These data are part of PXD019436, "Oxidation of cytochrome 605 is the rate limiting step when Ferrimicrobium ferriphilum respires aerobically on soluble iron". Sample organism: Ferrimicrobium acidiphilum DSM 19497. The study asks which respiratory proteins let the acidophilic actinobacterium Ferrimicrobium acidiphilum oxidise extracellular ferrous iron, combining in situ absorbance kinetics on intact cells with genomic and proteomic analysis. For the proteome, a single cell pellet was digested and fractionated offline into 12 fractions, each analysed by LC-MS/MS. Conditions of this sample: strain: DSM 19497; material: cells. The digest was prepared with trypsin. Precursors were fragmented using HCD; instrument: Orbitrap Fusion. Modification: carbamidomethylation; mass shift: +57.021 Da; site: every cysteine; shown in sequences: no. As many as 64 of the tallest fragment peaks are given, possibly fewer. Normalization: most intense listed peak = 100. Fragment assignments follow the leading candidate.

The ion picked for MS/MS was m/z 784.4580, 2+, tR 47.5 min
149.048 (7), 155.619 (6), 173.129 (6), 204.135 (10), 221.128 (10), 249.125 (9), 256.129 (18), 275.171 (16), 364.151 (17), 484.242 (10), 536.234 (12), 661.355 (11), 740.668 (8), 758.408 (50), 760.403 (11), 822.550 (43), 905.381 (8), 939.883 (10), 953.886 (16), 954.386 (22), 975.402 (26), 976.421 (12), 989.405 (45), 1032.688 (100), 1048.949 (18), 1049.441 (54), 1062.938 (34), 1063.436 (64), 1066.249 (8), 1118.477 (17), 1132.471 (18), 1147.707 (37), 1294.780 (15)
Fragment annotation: 822.550 -> y8, 1032.688 -> y10 +PL, 1147.707 -> y11 +D, 1294.780 -> y12 +F, 536.234 -> b5, 256.129 -> b3-18, 364.151 -> int(TFD)
Candidates, best first: {"ATTFDPLPLVIVGPK": "90%"}
PTMs: none | Molecular formula: C75H122N16O20 | Precursor mass error: -0.4 ppm | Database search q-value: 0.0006 | Protein: D-inositol-3-phosphate glycosyltransferase (mshA1, A0A0D8FY57) | Position in protein: 218-232 | Neutral mass: 1566.901 Da | Residues the ladder does not order: A1-T3, P6-L7, P8-K15